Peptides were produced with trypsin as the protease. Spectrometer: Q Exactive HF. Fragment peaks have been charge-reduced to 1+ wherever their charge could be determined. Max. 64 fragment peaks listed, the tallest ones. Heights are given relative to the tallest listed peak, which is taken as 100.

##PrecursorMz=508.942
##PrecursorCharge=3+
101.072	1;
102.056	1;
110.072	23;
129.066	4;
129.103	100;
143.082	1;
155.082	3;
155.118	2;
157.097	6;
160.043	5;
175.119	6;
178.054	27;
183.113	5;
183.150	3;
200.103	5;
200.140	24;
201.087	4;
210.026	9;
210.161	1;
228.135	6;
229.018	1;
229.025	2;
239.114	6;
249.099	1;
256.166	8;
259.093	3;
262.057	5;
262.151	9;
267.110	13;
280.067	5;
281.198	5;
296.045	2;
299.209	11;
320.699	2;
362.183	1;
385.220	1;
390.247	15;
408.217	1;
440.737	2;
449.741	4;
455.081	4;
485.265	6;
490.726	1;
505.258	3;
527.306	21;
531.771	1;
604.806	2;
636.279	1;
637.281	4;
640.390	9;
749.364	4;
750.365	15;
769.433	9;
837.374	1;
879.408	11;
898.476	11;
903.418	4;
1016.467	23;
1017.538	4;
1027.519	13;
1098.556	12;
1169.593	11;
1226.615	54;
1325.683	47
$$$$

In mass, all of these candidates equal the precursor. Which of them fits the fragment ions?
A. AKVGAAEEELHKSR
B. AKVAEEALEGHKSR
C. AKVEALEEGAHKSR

Option A, AKVGAAEEELHKSR. Matched b and y ions: 17 for A, 8 for B and 8 for C.

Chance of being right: 99%
Marked peaks: 101.07 int. GA-CO, 102.06 immonium E, 110.07 immonium H, 129.07 int. GA, 129.10 int. VG-CO, 143.08 int. AA, 157.10 int. VG, 175.12 y1, 183.11 b2-NH3, 200.10 int. GAA, 200.14 b2, 201.09 int. AE, 228.14 int. VGA, 259.09 int. EE, 262.15 y2, 281.20 b3-H2O, 299.21 b3, 320.70 y5(2+), 385.22 y6(2+), 390.25 y3, 440.74 y7-H2O(2+), 449.74 y7(2+), 485.27 y13(3+), 505.26 y8-H2O(2+), 527.31 y4, 604.81 y11-H2O(2+), 640.39 y5, 769.43 y6, 898.48 y7, 1027.52 y8, 1098.56 y9, 1169.59 y10, 1226.62 y11, 1325.68 y12